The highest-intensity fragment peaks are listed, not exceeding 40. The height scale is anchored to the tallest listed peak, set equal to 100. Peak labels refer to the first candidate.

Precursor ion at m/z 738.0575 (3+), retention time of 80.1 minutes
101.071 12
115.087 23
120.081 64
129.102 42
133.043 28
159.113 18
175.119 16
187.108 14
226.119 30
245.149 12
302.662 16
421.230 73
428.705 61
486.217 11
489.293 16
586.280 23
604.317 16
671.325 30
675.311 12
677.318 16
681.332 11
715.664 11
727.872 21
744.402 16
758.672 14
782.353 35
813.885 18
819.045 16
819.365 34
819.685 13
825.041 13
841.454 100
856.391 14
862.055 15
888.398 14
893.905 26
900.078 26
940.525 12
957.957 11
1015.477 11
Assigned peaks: 175.119 y1, 744.402 y6, 841.454 y7, 421.230 y7^2+, 940.525 y8, 681.332 b6, 101.071 Q immonium, 120.081 F immonium
Match: (pyro)-QVKNNNPFSFLVPPKESQR (90%)
Precursor error: +3.2 ppm
Share of listed intensity explained: 31%
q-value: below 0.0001
Precursor neutral mass: 2211.151 Da
Order not shown by the fragments: Q1-N6, P7-L11, P14-Q18

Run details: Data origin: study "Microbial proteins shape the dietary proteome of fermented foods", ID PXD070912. Experimental condition: material: tempeh; extract: SDS lysate, S-Trap tryptic peptides. enzyme=trypsin. Instrument: Orbitrap Exploris 480, HCD.